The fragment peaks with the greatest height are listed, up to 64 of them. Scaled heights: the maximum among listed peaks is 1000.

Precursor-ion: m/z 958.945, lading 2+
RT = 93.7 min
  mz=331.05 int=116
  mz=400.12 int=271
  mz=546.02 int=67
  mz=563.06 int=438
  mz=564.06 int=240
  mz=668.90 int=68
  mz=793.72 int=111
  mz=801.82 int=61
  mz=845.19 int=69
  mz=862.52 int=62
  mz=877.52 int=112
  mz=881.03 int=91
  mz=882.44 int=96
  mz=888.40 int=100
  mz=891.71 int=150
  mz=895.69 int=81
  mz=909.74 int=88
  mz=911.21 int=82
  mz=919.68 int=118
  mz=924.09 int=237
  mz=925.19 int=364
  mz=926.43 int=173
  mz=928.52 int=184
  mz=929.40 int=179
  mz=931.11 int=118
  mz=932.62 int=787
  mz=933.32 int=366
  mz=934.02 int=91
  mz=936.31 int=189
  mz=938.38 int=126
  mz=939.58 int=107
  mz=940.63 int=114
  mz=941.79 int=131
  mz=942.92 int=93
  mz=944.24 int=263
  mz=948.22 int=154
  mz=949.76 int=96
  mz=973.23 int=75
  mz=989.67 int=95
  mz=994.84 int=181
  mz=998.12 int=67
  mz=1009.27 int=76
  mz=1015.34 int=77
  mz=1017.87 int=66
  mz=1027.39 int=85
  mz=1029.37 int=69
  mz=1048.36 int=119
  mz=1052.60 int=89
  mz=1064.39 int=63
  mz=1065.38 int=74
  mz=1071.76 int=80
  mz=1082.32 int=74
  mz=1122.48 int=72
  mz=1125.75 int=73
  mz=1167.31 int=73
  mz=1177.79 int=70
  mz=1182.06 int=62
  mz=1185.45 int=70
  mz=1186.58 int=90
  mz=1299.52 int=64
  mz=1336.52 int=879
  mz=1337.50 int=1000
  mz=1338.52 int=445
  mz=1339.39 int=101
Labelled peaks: nothing assigned
Best hit: no confident match
Observed mass: 1915.875 Da

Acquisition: Digestion was done with trypsin. Frag. method: CID. Fragment m/z values are accurate only to about 0.5.